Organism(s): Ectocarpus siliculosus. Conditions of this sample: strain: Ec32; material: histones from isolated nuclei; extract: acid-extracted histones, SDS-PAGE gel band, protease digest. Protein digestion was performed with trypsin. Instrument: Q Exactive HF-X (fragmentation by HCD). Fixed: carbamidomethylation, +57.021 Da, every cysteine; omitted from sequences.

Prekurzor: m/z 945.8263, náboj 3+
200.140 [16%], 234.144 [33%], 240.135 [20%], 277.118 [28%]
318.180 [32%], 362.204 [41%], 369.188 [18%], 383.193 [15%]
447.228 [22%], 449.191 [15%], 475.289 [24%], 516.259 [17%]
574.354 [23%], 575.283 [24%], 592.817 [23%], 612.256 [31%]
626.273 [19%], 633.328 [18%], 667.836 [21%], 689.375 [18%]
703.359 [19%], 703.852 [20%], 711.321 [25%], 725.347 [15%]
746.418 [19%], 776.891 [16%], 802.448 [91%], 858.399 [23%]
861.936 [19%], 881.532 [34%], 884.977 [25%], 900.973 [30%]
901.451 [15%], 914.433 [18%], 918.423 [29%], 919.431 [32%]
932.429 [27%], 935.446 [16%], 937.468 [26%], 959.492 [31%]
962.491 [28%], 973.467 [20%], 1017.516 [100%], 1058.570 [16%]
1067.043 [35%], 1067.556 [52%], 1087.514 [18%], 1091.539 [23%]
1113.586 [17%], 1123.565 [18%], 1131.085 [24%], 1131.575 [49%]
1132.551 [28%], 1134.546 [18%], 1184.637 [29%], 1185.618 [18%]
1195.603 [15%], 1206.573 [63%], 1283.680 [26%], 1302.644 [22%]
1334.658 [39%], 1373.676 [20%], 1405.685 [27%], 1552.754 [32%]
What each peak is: 234.144: y2+ +SK, 362.204: y4+ +GA, 475.289: y5+ +L, 574.354: y6+ +V, 689.375: y7+ +D, 962.491: y9+ +CI, 1091.539: y10+ +E, 1206.573: y11+ +D, 1334.658: y12+ +K, 667.836: y12++, 1405.685: y13+ +A, 703.359: y13++, 1552.754: y14+ +F, 776.891: y14++, 861.936: y16++ +AV, 1067.043: y20++, 1131.085: y21++ +K, 318.180: b3+ +GLF, 447.228: b4+ +E, 575.283: b5+ +Q, 802.448: b7+ +KV, 1113.586: b10+ +PVD, 1184.637: b11+ +A, 592.817: b11++, 1283.680: b12+ +V, 1017.516: b18++, 1131.575: b20++ +ID, 200.140: int AK, 277.118: int FE, 383.193: int PVDA
Peptide matches: {"GLFEQKVPVDAVFAKDECIDVLGASK": "99%"}
PTMs: only the fixed ones | Formula: C127H203N31O40S | Calculated mass: 2834.4524 Da | Precursor mass error: +1.6 ppm | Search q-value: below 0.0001 | Residues the ladder does not order: G1-F3, P8-D10, G23-A24, S25-K26